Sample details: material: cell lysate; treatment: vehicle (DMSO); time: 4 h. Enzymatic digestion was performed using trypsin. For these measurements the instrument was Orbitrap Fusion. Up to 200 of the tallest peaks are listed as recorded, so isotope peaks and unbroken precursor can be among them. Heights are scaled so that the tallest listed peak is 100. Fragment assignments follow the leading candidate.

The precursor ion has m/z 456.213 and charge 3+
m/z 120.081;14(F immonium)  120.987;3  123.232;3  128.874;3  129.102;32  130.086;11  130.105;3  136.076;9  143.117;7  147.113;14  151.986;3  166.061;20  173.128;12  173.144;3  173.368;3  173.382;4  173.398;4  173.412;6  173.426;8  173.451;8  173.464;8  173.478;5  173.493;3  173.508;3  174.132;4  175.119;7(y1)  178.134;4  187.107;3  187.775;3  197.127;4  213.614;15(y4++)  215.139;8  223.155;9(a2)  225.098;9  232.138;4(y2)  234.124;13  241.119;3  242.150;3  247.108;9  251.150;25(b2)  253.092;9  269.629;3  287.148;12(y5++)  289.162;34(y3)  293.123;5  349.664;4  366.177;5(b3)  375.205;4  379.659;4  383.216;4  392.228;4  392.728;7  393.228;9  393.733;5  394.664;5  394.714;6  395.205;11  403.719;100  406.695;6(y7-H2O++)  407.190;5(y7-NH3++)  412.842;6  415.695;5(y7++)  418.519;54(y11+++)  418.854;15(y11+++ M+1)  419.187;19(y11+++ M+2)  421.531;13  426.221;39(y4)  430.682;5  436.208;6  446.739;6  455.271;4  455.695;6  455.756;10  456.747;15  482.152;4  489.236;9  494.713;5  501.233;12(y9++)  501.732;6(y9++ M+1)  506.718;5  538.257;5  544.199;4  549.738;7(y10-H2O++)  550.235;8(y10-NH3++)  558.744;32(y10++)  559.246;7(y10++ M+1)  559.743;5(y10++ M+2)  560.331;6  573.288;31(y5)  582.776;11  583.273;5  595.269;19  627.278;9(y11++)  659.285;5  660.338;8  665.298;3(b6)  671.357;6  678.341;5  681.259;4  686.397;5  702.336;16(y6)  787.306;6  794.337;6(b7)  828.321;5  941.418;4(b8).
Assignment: IHDGNQEFHGGR - 0.99
Modified residues: none; Molecular formula: C57H83N21O19; Matched intensity: 41%; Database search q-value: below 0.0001; Residues whose order the peaks leave open: G4-N5